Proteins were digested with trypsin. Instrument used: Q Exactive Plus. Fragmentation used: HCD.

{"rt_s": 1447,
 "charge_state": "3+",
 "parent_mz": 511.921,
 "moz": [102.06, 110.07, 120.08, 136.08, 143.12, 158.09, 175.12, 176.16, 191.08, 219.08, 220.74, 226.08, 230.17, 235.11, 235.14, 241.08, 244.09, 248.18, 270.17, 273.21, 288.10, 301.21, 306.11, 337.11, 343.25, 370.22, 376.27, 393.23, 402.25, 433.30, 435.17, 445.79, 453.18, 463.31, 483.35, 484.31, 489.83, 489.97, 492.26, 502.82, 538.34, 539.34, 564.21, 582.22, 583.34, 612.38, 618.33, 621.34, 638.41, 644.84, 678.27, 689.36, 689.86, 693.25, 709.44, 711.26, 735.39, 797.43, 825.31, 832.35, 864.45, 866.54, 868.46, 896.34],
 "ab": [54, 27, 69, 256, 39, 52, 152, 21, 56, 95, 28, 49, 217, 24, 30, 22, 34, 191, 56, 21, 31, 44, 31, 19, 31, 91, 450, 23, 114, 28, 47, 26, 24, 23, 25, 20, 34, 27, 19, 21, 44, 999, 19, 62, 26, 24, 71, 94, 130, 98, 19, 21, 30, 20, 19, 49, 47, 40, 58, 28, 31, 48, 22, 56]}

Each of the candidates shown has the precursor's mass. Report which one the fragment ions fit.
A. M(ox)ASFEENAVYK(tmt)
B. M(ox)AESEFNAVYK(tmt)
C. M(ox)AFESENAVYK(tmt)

The answer is A, M(ox)ASFEENAVYK(tmt). b and y ions that find a matching peak: 12 for A, 9 for B and 10 for C.

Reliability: very high
Explained peaks: E immonium 102.06, F immonium 120.08, Y immonium 136.08, a2 191.08, b2 219.08, int. EN-H2O 226.08, cleaved tag 230.17, int. SF 235.11, int. EN 244.09, y2^2 270.17, b3-H2O 288.10, b3 306.11, y1 376.27, b4-H2O 435.17, b4 453.18, y2 539.34, b5-H2O 564.21, b5 582.22, y3 638.41, b6-H2O 693.25, y4 709.44, b6 711.26, b7 825.31, b8-CH4SO 832.35, b8 896.34